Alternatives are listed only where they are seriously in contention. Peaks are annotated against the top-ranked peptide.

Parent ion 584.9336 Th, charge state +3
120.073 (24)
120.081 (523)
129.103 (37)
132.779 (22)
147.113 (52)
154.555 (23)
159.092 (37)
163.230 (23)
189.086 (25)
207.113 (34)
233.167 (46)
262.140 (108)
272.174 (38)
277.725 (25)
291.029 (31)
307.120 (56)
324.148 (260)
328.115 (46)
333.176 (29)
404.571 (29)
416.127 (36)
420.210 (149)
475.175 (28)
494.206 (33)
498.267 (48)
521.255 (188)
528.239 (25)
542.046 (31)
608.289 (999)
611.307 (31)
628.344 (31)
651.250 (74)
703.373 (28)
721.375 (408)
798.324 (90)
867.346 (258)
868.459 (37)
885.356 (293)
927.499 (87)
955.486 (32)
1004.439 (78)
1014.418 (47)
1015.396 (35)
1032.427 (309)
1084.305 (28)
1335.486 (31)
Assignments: 120.081 imm(F), 129.103 y_1-H2O, 147.113 y_1, 159.092 imm(W), 189.086 int(ST), 262.140 y_2, 324.148 b_2, 328.115 int(PDD), 333.176 y_3, 420.210 y_4, 521.255 y_5, 608.289 y_6, 651.250 b_5, 703.373 y_7-H2O, 721.375 y_7, 798.324 b_6, 867.346 b_7-H2O, 885.356 b_7, 955.486 y_9, 1014.418 b_8-H2O, 1032.427 b_8
Rank 1: WHPDDFSFLSTSADK
Assignment confidence: 99%
PTMs: none; Theoretical neutral mass: 1751.7791 Da; Matched intensity: 81%; Bond coverage: 11 of 14; Observed mass: 1751.779 Da; Order not shown by the fragments: W1-H2, P3-D5

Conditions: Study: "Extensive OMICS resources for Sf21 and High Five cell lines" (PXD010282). Organisms in this study: Spodoptera frugiperda and Trichoplusia ni. The sample: strain: High Five; material: cells; extract: tryptic peptides, high pH reversed-phase prefractionated; method: MaxQuant Andromeda peak list, HCD FTMS. Digest: trypsin. Fragment m/z values are singly charged equivalents where a charge could be assigned, and as recorded otherwise.